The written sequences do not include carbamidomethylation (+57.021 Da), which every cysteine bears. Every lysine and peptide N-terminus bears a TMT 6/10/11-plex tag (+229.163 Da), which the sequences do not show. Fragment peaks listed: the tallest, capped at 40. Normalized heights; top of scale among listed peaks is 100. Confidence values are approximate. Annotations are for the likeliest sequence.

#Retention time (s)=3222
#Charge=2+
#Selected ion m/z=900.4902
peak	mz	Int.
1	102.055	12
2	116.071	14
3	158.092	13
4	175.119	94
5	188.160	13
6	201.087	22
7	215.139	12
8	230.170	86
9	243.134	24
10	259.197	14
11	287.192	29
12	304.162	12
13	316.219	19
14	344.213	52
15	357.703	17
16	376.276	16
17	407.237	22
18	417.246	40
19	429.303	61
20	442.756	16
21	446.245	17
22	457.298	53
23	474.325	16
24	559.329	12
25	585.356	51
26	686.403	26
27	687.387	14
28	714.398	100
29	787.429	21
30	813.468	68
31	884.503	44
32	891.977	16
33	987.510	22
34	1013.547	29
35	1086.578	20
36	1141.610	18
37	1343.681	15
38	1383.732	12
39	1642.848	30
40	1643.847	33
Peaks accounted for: {"102.055": "imm E", "158.092": "y1-NH3", "175.119": "y1", "201.087": "internal-AE", "215.139": "internal-LE-CO", "230.170": "cleaved tag", "243.134": "internal-LE", "259.197": "a1", "287.192": "b1", "304.162": "y2", "316.219": "a2", "344.213": "b2", "417.246": "y3", "429.303": "a3", "457.298": "b3", "585.356": "b4", "686.403": "a5", "714.398": "b5", "787.429": "y6", "813.468": "b6", "884.503": "b7", "891.977": "p-NH3++", "987.510": "y8", "1013.547": "b8", "1086.578": "y9", "1141.610": "b9", "1343.681": "y11", "1383.732": "b11"}
Suggested sequence: GGLQEVAEQLELER
Match confidence: 0.99
Calculated monoisotopic mass: 1798.9628 Da | Precursor error: +1.7 ppm | Bond coverage: 12 of 13 | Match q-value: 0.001 | Taxon: Mus musculus | Order not fixed by the main ion series: L10-E11

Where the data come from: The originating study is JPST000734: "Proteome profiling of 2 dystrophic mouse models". The sample is from Mus musculus. Conditions of this sample: strain: C57BL/6 background; material: tibialis anterior muscle; health: mixed: healthy and Duchenne muscular dystrophy models; multiplexed genotypes: wild type, mdx, mdx52 (3 mice each); fraction: IEF fraction 26. The proteins were cleaved with trypsin. The instrument was Q Exactive, and the fragmentation method was HCD.